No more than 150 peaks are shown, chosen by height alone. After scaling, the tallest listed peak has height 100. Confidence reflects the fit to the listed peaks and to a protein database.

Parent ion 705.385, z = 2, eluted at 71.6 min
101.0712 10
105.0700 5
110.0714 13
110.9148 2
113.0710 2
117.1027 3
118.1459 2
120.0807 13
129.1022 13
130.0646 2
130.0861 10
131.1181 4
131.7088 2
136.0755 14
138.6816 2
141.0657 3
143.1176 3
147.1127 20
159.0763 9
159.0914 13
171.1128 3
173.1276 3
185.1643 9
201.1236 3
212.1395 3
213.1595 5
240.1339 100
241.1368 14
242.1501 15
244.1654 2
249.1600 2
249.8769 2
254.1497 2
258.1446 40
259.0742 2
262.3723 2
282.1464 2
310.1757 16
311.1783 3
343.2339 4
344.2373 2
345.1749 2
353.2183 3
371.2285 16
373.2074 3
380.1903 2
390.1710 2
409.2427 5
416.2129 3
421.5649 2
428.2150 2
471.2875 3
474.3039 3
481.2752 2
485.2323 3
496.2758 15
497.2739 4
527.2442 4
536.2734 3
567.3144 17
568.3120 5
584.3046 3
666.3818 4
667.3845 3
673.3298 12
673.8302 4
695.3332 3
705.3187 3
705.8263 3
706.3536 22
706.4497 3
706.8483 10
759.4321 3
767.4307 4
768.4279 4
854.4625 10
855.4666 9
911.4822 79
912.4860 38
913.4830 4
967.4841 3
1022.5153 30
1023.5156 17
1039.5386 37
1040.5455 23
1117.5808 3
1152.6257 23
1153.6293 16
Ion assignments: 147.1127: y1 +K, 310.1757: y2 +Y, 409.2427: y3 +V, 496.2758: y4 +S, 567.3144: y5 +A, 666.3818: y6 +V, 767.4307: y7 +T, 854.4625: y8 +S, 911.4822: y9 +G, 1039.5386: y10 +Q, 1152.6257: y11 +L, 159.0763: b2 +GT, 258.1446: b3 +V, 371.2285: b4 +L, 129.1022: y1-18, 130.0861: y1-17, 1022.5153: y10-17, 141.0657: b2-18, 240.1339: b3-18, 353.2183: b4-18, 481.2752: b5-18, 343.2339: a4, 143.1176: int VA-28, 171.1128: int VA, 173.1276: int TV-28, 185.1643: int VL-28, 201.1236: int TV, 213.1595: int VL, 242.1501: int LQ, 345.1749: int GSTV, 101.0712: imm. Q, 136.0755: imm. Y, 241.1368: b3-18+i, 311.1783: y2+i, 667.3845: y6+i, 768.4279: y7+i, 855.4666: y8+i, 912.4860: y9+i, 913.4830: y9+2i, 1023.5156: y10-17+i, 1040.5455: y10+i, 1153.6293: y11+i
Candidate: GTVLQGSTVASVYK
Match confidence: 99%
Elemental formula: C62H104N16O21 | Monoisotopic mass: 1408.7562 Da | Bond coverage: 12 of 13 | Neutral mass: 1408.755 Da

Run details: Sampled organism(s): Homo sapiens. Experimental condition: extract: depleted plasma, basic reversed-phase peptide fraction; fraction: 8. The data were collected using HCD fragmentation.